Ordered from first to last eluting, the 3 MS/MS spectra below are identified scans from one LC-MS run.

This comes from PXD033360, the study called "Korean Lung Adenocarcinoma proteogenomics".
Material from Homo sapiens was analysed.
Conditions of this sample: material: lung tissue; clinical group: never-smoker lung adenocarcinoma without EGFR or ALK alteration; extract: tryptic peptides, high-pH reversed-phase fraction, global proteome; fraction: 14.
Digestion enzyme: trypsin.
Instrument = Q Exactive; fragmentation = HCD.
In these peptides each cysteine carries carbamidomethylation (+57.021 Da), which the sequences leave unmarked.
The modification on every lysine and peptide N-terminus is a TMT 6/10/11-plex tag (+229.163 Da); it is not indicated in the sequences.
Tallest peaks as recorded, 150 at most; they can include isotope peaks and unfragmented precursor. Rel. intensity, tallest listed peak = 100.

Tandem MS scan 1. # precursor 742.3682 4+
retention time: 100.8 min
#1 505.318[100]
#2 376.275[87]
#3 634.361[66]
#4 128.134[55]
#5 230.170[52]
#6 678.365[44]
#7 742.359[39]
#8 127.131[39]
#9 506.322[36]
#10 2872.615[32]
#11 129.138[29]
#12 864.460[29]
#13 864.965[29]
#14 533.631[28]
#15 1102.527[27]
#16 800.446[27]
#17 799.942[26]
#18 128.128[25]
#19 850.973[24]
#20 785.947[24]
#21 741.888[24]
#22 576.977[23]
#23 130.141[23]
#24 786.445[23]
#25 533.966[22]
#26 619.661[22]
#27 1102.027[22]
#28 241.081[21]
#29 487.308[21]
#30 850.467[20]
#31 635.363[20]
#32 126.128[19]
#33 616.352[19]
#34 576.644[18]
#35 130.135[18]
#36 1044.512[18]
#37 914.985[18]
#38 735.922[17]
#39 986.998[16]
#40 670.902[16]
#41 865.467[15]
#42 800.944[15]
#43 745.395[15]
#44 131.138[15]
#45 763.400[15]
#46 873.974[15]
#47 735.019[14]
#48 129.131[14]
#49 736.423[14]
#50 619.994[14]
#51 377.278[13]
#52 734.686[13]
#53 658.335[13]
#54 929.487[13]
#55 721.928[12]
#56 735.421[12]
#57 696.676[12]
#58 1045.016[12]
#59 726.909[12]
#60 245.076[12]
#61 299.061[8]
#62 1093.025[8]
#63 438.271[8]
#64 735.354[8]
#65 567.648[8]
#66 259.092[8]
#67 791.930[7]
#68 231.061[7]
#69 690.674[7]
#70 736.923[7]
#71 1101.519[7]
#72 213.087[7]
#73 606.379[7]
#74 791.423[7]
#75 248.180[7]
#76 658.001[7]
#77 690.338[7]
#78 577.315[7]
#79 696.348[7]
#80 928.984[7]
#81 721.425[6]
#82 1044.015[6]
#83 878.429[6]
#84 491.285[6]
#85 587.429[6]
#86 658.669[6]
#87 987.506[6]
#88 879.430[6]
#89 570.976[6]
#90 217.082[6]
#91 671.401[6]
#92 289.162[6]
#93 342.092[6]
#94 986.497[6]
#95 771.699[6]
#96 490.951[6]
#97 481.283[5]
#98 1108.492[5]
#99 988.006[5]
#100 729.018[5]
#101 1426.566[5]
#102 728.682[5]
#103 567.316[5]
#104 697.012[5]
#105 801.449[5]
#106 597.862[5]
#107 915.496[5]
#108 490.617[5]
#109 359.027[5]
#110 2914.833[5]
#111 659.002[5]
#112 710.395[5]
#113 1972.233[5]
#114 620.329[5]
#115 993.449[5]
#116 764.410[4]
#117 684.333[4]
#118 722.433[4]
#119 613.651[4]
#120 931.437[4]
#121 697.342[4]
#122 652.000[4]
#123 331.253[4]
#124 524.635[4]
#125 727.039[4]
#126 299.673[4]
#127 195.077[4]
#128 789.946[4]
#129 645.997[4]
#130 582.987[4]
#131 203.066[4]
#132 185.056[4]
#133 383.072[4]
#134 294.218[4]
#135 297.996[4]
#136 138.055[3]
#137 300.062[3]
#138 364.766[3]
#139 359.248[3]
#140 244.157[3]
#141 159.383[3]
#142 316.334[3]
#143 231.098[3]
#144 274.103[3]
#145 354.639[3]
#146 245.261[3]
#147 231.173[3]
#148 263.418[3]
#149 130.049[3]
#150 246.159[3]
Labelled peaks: y1 +K (376.275) | y2 +E (505.318) | y3 +E (634.361) | y4 +E (763.400) | y5 +D (878.429) | y6 +D (993.449) | y7 +D (1108.492) | b1 +K (587.429) | b1(2+) (294.218) | b6(2+) (606.379) | b7(2+) +E (670.902) | b8(2+) +E (735.421) | b8(3+) (490.617) | b9(2+) +E (799.942) | b9(3+) (533.631) | b10(2+) +E (864.460) | b10(3+) (576.644) | b11(2+) +E (928.984) | b11(3+) (619.661) | b12(2+) +D (986.497) | b12(3+) (658.001) | b13(2+) +D (1044.015) | b13(3+) (696.348) | b14(2+) +D (1101.519) | b14(3+) (734.686) | y1-NH3 (359.248) | y2-H2O (487.308) | y2-H2O(2+) (244.157) | y3-H2O (616.352) | y4-H2O (745.395) | b6-NH3(2+) (597.862) | b8-NH3(2+) (726.909) | b9-NH3(2+) (791.423) | int DD-CO (203.066) | int ED-CO (217.082) | int DD (231.061) | int EE-CO (231.098) | int EE-H2O (241.081) | int ED (245.076) | int EE (259.092) | tag ion (230.170) | reporter ion (126.128) | reporter ion (127.131) | reporter ion (128.128) | reporter ion (128.134) | reporter ion (129.131) | reporter ion (129.138) | reporter ion (130.135) | reporter ion (130.141) | reporter ion (131.138) | tag ion isotope (231.173) | y1 isotope (377.278) | b8(3+) isotope (490.951) | b8(3+) 2nd isotope (491.285) | y2 isotope (506.322) | b9(3+) isotope (533.966) | b10(3+) isotope (576.977) | b10(3+) 2nd isotope (577.315) | b11(3+) isotope (619.994) | b11(3+) 2nd isotope (620.329) | y3 isotope (635.363) | b12(3+) isotope (658.335) | b12(3+) 2nd isotope (658.669) | b12(3+) 3rd isotope (659.002) | b7(2+) isotope (671.401) | b13(3+) isotope (696.676) | b13(3+) 2nd isotope (697.012) | b13(3+) 3rd isotope (697.342) | b14(3+) isotope (735.019) | b14(3+) 2nd isotope (735.354) | b8(2+) isotope (735.922) | b8(2+) 2nd isotope (736.423) | b8(2+) 3rd isotope (736.923) | y4 isotope (764.410) | b9-NH3(2+) isotope (791.930) | b9(2+) isotope (800.446) | b9(2+) 2nd isotope (800.944) | b9(2+) 3rd isotope (801.449) | b10(2+) isotope (864.965) | b10(2+) 2nd isotope (865.467) | y5 isotope (879.430) | b11(2+) isotope (929.487) | b12(2+) isotope (986.998) | b12(2+) 2nd isotope (987.506) | b12(2+) 3rd isotope (988.006) | b13(2+) isotope (1044.512) | b13(2+) 2nd isotope (1045.016) | b14(2+) isotope (1102.027) | b14(2+) 2nd isotope (1102.527)
Rank 1: KLPREEEEEEEDDDEEEK with an M+2 precursor
Estimated probability: 99%
Other candidates: n/a
Share of listed intensity explained: 74% | Bond coverage: 13 of 17 | From protein: Protein phosphatase 1F (PPM1F, P49593) | Residues: 97-114 | Order not fixed by the main ion series: L2-E6

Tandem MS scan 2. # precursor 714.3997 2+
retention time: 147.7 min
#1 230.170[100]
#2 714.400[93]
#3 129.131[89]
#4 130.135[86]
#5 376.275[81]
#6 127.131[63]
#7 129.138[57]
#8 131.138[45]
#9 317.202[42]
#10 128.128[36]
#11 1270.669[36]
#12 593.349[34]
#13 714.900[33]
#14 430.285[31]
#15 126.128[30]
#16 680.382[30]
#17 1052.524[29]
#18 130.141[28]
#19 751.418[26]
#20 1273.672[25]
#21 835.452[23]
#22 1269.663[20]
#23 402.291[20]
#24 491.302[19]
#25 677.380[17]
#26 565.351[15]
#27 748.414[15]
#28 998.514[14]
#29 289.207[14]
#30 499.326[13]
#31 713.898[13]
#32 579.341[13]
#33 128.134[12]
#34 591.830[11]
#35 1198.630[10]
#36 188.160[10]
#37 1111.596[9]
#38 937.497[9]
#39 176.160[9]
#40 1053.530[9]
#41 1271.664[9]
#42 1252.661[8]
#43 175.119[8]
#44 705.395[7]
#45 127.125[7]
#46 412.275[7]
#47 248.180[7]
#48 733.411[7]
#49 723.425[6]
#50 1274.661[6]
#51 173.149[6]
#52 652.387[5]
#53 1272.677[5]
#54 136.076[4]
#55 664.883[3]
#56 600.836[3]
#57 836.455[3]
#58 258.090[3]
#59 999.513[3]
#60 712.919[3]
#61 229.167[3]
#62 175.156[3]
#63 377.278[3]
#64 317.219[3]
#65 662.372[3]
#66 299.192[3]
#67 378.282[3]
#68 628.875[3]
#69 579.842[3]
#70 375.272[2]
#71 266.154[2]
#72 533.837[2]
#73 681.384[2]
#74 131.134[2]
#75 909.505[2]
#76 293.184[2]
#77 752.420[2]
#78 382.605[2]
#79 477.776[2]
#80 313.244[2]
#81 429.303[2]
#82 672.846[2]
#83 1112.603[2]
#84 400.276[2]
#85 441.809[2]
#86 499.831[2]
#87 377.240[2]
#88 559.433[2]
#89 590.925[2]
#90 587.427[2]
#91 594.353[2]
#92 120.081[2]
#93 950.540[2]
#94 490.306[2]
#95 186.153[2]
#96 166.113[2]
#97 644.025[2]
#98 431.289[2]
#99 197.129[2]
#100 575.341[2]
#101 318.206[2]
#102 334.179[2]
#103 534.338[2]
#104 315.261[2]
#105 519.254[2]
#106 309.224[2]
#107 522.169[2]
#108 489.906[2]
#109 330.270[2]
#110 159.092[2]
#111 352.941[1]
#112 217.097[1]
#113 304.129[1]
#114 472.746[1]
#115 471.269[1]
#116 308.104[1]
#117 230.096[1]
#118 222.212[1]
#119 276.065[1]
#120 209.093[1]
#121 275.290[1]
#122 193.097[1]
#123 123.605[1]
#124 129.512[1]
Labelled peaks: y1 +K (376.275) | y2 +D (491.302) | y3 +W (677.380) | y4 +A (748.414) | y5 +S (835.452) | y6 +Y (998.514) | y7 +L (1111.596) | b1 +S (317.202) | b2 +L (430.285) | b3 +Y (593.349) | b4 +S (680.382) | b5 +A (751.418) | b6 +W (937.497) | b7 +D (1052.524) | b2-H2O (412.275) | b3-H2O (575.341) | b4-H2O (662.372) | b5-H2O (733.411) | a1 (289.207) | a2 (402.291) | a3 (565.351) | a4 (652.387) | a5 (723.425) | a6 (909.505) | precursor-H2O(2+) (705.395) | precursor(2+) (714.400) | imm Y (136.076) | imm W (159.092) | tag ion (230.170) | reporter ion (126.128) | reporter ion (127.125) | reporter ion (127.131) | reporter ion (128.128) | reporter ion (128.134) | reporter ion (129.131) | reporter ion (129.138) | reporter ion (130.135) | reporter ion (130.141) | reporter ion (131.134) | reporter ion (131.138) | b1 isotope (318.206) | y1 isotope (377.278) | b2 isotope (431.289) | b3 isotope (594.353) | b4 isotope (681.384) | precursor(2+) isotope (714.900) | b5 isotope (752.420) | y5 isotope (836.455) | y6 isotope (999.513) | b7 isotope (1053.530) | y7 isotope (1112.603)
Rank 1: SLYSAWDK
Estimated probability: 99%
Other candidates: n/a
Share of listed intensity explained: 79% | Bond coverage: 7 of 7 | From protein: Methanethiol oxidase (SELENBP1, Q13228) | Residues: 404-411 | Specificity: one end was not made by the enzyme | Order not fixed by the main ion series: none

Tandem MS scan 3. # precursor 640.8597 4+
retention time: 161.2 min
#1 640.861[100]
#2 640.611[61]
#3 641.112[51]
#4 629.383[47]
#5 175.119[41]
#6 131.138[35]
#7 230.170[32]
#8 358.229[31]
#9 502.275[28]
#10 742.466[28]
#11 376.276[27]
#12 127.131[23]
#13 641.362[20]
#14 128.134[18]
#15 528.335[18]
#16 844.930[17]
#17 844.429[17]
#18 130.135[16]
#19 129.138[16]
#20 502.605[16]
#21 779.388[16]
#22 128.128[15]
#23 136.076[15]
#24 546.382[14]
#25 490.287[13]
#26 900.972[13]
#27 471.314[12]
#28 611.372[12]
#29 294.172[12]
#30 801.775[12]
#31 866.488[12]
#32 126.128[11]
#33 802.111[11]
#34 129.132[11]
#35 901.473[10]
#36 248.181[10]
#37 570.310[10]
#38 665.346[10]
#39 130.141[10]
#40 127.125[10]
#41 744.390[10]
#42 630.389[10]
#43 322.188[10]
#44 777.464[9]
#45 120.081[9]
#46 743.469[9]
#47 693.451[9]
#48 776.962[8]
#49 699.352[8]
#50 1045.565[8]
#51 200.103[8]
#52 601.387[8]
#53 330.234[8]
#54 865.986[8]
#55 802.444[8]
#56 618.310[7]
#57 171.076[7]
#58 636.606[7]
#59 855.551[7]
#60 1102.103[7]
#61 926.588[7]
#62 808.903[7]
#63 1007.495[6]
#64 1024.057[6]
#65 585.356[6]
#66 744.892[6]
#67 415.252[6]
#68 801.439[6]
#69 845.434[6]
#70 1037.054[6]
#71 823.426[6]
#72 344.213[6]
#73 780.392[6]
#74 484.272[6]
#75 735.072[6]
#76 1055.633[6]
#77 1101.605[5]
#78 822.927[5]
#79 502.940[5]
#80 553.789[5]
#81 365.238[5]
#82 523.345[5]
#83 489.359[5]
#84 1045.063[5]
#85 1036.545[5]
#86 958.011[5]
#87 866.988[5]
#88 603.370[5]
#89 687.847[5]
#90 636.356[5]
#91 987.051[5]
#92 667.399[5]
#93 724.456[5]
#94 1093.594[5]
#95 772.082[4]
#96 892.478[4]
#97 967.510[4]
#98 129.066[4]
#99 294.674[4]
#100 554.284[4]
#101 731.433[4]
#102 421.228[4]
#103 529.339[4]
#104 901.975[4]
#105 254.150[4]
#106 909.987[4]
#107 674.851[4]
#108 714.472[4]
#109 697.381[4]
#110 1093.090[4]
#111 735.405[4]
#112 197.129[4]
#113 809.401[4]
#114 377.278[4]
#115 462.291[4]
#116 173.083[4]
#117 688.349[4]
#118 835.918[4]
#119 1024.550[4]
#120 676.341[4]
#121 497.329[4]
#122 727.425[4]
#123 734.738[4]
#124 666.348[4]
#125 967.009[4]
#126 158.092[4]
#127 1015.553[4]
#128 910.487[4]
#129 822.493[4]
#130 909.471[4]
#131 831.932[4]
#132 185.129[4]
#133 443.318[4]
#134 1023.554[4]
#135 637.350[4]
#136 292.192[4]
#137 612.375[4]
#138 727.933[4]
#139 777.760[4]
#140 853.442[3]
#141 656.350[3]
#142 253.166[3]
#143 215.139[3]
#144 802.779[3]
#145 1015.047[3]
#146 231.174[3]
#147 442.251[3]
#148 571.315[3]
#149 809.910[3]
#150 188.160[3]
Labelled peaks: y1 +R (175.119) | y4(2+) +QQR (294.172) | y8(2+) (553.789) | y9(2+) +E (618.310) | y11(3+) +LR (502.275) | y17(2+) (1045.063) | y18(2+) +I (1101.605) | y18(3+) (734.738) | b1 +Q (358.229) | b2 +I (471.314) | b3 +G (528.335) | b4 +T (629.383) | b5 +L (742.466) | b6 +L (855.551) | b7 +A (926.588) | b8 +E (1055.633) | b13(2+) (865.986) | b15(2+) +LE (987.051) | y1-NH3 (158.092) | y3-NH3 (442.251) | y4-NH3 (570.310) | y5-NH3 (699.352) | y10-NH3(2+) (687.847) | y11-NH3(2+) (744.390) | y12-NH3(2+) (808.903) | y13-NH3(2+) (844.429) | y14-NH3(2+) (900.972) | y17-NH3(2+) (1036.545) | y18-NH3(2+) (1093.090) | b4-H2O (611.372) | b5-H2O (724.456) | a1 (330.234) | a2 (443.318) | a4 (601.387) | a5 (714.472) | precursor-NH3(4+) (636.356) | precursor(4+) (640.611) | int LA (185.129) | int TL-H2O (197.129) | int TL (215.139) | imm Y (136.076) | tag ion (230.170) | reporter ion (126.128) | reporter ion (127.125) | reporter ion (127.131) | reporter ion (128.128) | reporter ion (128.134) | reporter ion (129.132) | reporter ion (129.138) | reporter ion (130.135) | reporter ion (130.141) | reporter ion (131.138) | tag ion isotope (231.174) | y4(2+) isotope (294.674) | y11(3+) isotope (502.605) | y11(3+) 2nd isotope (502.940) | b3 isotope (529.339) | y4-NH3 isotope (571.315) | b4-H2O isotope (612.375) | b4 isotope (630.389) | precursor-NH3(4+) isotope (636.606) | precursor(4+) isotope (640.861) | precursor(4+) 2nd isotope (641.112) | precursor(4+) 3rd isotope (641.362) | y10-NH3(2+) isotope (688.349) | y18(3+) isotope (735.072) | y18(3+) 2nd isotope (735.405) | b5 isotope (743.469) | y11-NH3(2+) isotope (744.892) | y12-NH3(2+) isotope (809.401) | y12-NH3(2+) 2nd isotope (809.910) | y13-NH3(2+) isotope (844.930) | y13-NH3(2+) 2nd isotope (845.434) | b13(2+) isotope (866.488) | b13(2+) 2nd isotope (866.988) | y14-NH3(2+) isotope (901.473) | y14-NH3(2+) 2nd isotope (901.975) | y17-NH3(2+) isotope (1037.054) | y17(2+) isotope (1045.565) | y18-NH3(2+) isotope (1093.594) | y18(2+) isotope (1102.103)
Rank 1: QIGTLLAELREYNLEQQRR with an M+1 precursor
Estimated probability: 99%
Other candidates: n/a
Share of listed intensity explained: 71% | Bond coverage: 13 of 18 | From protein: E3 ubiquitin-protein ligase HUWE1 (HUWE1, Q7Z6Z7) | Residues: 3637-3655 | Order not fixed by the main ion series: L9-R10, Y12-N13, L14-E15, Q16-R18